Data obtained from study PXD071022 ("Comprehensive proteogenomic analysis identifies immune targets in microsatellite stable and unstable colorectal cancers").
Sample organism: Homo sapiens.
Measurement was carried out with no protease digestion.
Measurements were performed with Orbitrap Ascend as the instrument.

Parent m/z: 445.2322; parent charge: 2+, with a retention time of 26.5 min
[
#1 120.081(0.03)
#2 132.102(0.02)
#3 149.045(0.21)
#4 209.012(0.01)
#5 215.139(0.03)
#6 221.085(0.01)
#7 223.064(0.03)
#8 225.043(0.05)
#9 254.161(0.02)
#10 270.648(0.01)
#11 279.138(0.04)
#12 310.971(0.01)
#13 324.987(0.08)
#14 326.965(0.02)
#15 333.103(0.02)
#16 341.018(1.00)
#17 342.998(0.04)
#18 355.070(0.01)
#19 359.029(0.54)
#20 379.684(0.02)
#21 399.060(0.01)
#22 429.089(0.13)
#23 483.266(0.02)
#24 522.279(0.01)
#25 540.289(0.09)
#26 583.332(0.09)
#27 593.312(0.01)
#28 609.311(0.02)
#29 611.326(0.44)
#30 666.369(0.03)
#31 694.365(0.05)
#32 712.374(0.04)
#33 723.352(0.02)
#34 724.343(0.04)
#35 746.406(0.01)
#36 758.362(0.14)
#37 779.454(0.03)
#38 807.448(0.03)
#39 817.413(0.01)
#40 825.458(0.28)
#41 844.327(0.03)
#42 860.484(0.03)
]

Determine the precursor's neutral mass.
888.450 Da, obtained as 2 × (m/z − 1.00728).

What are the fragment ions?
y1 +L = 132.102 | y2 +M[Oxidation] = 279.138 | b2 +RP = 254.161 | b5 +ASA = 483.266 | b6 +G = 540.289 | b6²⁺ = 270.648 | b7 +A = 611.326 | b8 +M[Oxidation] = 758.362 | b8²⁺ = 379.684 | y2-CH4SO = 215.139 | b6-H2O = 522.279 | b7-H2O = 593.312 | b8-CH4SO = 694.365 | a7 = 583.332

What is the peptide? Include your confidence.
RPASAGAM[Oxidation]L (99%)

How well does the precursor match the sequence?
Error +1.2 ppm vs. calculated m/z 445.2316.

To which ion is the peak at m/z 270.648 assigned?
Ion b6²⁺ is the peak at m/z 270.648: the first 6 residues (RPASAG), charge 2+.